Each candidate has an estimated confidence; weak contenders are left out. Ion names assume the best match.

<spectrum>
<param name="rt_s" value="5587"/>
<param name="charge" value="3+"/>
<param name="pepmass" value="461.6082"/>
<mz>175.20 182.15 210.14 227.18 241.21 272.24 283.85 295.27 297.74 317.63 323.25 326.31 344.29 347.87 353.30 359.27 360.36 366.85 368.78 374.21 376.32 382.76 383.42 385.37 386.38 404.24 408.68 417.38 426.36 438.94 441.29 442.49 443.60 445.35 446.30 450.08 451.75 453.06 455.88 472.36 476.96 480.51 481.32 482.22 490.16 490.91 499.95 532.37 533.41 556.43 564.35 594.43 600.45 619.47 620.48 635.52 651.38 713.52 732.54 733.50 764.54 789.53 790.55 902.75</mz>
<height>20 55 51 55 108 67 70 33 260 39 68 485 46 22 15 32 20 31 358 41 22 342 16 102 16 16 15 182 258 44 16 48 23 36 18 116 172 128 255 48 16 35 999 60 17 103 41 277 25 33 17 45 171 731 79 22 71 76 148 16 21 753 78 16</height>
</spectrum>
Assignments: y1 at 175.20; b2^2+ at 241.21; y2 at 272.24; b3^2+ at 297.74; b4^2+ at 326.31; b1 at 344.29; y6^2+ at 366.85; b5^2+ at 382.76; y3 at 385.37; y3 isotope at 386.38; b6-18^2+ at 417.38; b6^2+ at 426.36; y8^2+ at 451.75; precursor-18^3+ at 455.88; b2 at 481.32; b2 isotope at 482.22; b7-18^2+ at 490.91; b7^2+ at 499.95; y4 at 532.37; y4 isotope at 533.41; b8^2+ at 556.43; b3 at 594.43; y5 at 619.47; y5 isotope at 620.48; b4 at 651.38; y6 at 732.54; y6 isotope at 733.50; b5 at 764.54; y7 at 789.53; y7 isotope at 790.55
Sequence: (tmt)-NHIGISFIPR
Conf.: 99%
Mods: a TMT 6/10/11-plex tag on the N-terminus
Formula: C61[13C]4H104N17[15N]O15
Monoisotopic mass: 1381.8033 Da
Matched intensity: 77%
Cleavages seen: 9 of 9
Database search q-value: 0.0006
Source protein: Filamin-B (FLNB, O75369)
Peptide ends: one end was not made by the enzyme
Order not shown by the fragments: none

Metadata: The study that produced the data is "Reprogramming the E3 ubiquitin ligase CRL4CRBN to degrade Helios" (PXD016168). Species of origin: Homo sapiens. The sample: run type: fraction series; strain: Jurkat; material: cells; health: T-cell acute lymphoblastic leukemia cell line; time: 4 hours; tmt channels: vehicle (DMSO) x3, ALV1 1 µM, ALV2 1 µM; fraction: 19. Cleavage enzyme: trypsin. The mass spectrometer used was Orbitrap Fusion Lumos, with CID as the fragmentation method. The fragment scans are low resolution (about ±0.5 m/z).